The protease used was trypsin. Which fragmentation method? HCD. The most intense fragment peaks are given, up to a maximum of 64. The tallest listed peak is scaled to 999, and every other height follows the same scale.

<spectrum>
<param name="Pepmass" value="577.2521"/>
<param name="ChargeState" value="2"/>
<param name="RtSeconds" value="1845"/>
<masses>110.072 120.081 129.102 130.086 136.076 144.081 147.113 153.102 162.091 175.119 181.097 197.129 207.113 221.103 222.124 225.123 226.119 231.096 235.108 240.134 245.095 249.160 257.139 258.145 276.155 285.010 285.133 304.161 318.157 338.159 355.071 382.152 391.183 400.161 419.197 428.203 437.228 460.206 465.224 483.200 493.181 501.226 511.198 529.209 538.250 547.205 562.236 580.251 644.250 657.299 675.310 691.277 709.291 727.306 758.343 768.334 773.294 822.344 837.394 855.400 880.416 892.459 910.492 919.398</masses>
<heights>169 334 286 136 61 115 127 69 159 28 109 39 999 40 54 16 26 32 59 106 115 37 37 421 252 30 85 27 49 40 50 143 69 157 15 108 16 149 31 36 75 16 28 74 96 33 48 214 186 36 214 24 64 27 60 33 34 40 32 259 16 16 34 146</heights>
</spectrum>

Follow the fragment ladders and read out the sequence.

The precursor at m/z 577.2521 with charge 2+ has a neutral mass of 1152.490 Da.

Stepping through the y ions from the C-terminus, beginning from water plus a proton (19.018):
y1 147.113: +128.095 = K
y2 276.155: +129.042 = E
y3 391.183: +115.028 = D
y4 538.250: +147.067 = F
y5 675.310: +137.060 = H
y6 822.344: +147.034 = M(+15.99)
y7 919.398: +97.054 = P
Between the last y ion and the whole peptide (MH+): 234.10 = tentatively A + Y, or F + S, or H + P, order unknown

Sequence with mass gaps: <gap 234.10>PM[Oxidation]HFDEK.

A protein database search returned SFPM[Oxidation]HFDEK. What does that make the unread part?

- SF: calculated 234.100, observed 234.10
Total: 1152.491 Da calculated, 1152.490 Da from the precursor.

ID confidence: 99%
Peaks accounted for: 110.072 [H immonium], 120.081 [F immonium], 129.102 [y1-H2O], 130.086 [y1-NH3], 147.113 [y1], 207.113 [a2], 235.108 [b2], 245.095 [internal-PM[Oxidation]], 257.139 [internal-HF-CO], 258.145 [y2-H2O], 276.155 [y2], 285.133 [internal-HF], 338.159 [y5^2+], 382.152 [internal-PM[Oxidation]H], 391.183 [y3], 400.161 [internal-HFD], 428.203 [y7-CH4SO^2+], 460.206 [y7^2+], 538.250 [y4], 644.250 [internal-PM[Oxidation]HFD], 657.299 [y5-H2O], 675.310 [y5], 758.343 [y6-CH4SO], 773.294 [internal-PM[Oxidation]HFDE], 822.344 [y6], 855.400 [y7-CH4SO], 919.398 [y7]